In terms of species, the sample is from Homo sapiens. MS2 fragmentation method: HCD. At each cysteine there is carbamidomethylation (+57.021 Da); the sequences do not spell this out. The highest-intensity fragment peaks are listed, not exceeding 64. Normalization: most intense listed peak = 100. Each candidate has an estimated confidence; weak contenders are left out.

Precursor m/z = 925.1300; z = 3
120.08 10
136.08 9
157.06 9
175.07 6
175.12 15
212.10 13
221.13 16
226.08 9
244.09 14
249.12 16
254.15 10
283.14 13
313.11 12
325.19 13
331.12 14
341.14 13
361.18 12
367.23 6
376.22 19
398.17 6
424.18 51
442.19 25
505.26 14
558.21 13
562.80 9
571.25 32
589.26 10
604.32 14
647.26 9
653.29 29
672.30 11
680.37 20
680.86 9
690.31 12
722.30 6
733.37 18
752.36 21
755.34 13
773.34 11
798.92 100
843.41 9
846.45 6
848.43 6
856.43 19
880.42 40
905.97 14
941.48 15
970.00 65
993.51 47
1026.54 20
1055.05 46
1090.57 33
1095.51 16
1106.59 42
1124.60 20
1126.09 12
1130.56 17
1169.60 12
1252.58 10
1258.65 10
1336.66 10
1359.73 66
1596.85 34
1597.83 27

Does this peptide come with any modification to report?
No, nothing to report.

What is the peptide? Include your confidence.
1) SSSSSSAAGLGAVDPQLQHFIEVETQK | 0.99

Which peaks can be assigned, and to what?
120.08  imm(F)
157.06  b2-18
175.07  b2
244.09  b3-18
331.12  b4-18
341.14  internal-DPQ
376.22  y3
505.26  y4
604.32  y5
647.26  b8-18
722.30  b9
733.37  y6
798.92  y13(2+)
846.45  y7
856.43  y14(2+)
905.97  y15(2+)
941.48  y16(2+)
970.00  y17(2+)
1026.54  y18(2+)
1055.05  y19(2+)
1090.57  y20(2+)
1126.09  y21(2+)
1130.56  y9
1169.60  y22(2+)
1258.65  y10
1596.85  y13

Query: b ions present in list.
b2 and b9.